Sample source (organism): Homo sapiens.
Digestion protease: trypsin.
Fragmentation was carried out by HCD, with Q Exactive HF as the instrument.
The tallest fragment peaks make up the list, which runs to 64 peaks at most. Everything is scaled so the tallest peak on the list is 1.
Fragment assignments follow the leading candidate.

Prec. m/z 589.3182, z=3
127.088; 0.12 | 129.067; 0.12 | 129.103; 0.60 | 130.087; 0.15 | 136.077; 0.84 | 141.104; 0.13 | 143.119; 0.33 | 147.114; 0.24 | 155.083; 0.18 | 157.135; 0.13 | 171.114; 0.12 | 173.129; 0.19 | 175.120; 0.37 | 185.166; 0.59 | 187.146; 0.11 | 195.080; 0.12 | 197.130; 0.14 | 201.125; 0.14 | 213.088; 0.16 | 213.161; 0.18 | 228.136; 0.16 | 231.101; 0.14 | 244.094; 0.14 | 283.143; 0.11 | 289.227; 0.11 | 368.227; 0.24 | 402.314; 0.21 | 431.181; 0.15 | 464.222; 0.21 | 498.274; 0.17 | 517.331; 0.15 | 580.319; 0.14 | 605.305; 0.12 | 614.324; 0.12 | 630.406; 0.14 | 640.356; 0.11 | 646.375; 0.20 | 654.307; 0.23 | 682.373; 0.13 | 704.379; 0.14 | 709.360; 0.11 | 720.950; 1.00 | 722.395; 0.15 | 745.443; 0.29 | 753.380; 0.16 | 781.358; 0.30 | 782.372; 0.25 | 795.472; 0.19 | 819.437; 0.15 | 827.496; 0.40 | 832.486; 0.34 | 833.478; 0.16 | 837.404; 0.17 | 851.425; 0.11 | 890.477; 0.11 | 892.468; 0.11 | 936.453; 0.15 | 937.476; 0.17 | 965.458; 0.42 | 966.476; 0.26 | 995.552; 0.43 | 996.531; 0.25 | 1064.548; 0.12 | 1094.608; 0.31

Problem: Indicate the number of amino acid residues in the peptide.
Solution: The peptide is 16 residues long.

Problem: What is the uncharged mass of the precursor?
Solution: 1764.933 Da, the result of (m/z minus 1.00728) times 3.

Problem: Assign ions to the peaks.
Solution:
imm Y 136.077
y1-H2O 129.103
y8 995.552
y7 832.486
y9 1094.608
y6 745.443
y1 147.114
b7-H2O 654.307
y3 402.314
y8(2+) 498.274
b8-H2O 753.380
y1-NH3 130.087
internal-TEEA 431.181
y14(2+) 819.437
y4 517.331
y5 630.406
y12(2+) 704.379
b2 129.067
y2 289.227

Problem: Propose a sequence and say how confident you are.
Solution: AGTEEAIVYSDIDLK(me)K (90%)

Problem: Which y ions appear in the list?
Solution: y1, y2, y3, y4, y5, y6, y7, y8, y9, y12 and y14.

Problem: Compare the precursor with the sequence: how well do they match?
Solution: theoretical_mz=589.3121; error=+10.3 ppm.

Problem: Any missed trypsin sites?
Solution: No site was missed.

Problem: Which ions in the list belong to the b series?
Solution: b2.